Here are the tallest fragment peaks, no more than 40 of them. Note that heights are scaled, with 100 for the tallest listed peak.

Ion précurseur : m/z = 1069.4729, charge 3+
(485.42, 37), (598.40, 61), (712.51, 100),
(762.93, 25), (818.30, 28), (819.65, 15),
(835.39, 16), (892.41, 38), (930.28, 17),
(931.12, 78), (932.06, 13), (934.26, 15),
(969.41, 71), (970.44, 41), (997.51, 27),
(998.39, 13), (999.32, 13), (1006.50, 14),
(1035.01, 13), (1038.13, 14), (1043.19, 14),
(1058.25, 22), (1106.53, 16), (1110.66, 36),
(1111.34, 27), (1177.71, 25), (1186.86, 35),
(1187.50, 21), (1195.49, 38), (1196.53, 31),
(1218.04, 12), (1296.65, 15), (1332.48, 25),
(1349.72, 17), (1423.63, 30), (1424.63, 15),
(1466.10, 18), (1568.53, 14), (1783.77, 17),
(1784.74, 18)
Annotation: y9 at 969.41 | y9++ at 485.42 | y11 at 1195.49 | y11++ at 598.40 | y13 at 1423.63 | y13++ at 712.51 | y14++ at 762.93 | y15++ at 819.65 | y17++ at 934.26 | y20++ at 1106.53 | y21++ at 1186.86 | y23++ at 1296.65 | y24++ at 1332.48 | b8 at 835.39 | b14 at 1568.53 | b16 at 1783.77 | b16++ at 892.41 | b18++ at 1006.50 | b8-NH3 at 818.30 | b18-H2O++ at 997.51 | b20-H2O++ at 1110.66 | b22-H2O++ at 1187.50 | b25-H2O++ at 1349.72 | y21-H2O++ or y11-H2O at 1177.71 | y9 isotope at 970.44 | y13 isotope at 1424.63 | b16 isotope at 1784.74
Shortlist:
1. VC(cam)GNIAGYC(cam)SEEDLNTPMPEPGPVQESQK, probability 90%
Modifications: carbamidomethylation on C2 and carbamidomethylation on C9 | Elemental formula: C133H208N36O50S3 | Monoisotopic mass: 3205.4002 Da | Share of listed intensity explained: 74% | Bonds covered: 10 of 28 | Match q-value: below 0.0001 | Neutral mass: 3205.397 Da | Stretches of unproven order: V1-I5, G7-Y8, S10-E12, D13-L14, P17-M18, P19-E20, P21-K29

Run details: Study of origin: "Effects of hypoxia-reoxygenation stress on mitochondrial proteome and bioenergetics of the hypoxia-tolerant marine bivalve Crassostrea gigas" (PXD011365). The specimen is from Magallana gigas. Experimental condition: material: gill mitochondria; extract: phosphoprotein-enriched mitochondrial proteins. Proteolysis: trypsin. Fragments were measured at unit resolution, so match them within 0.5 m/z.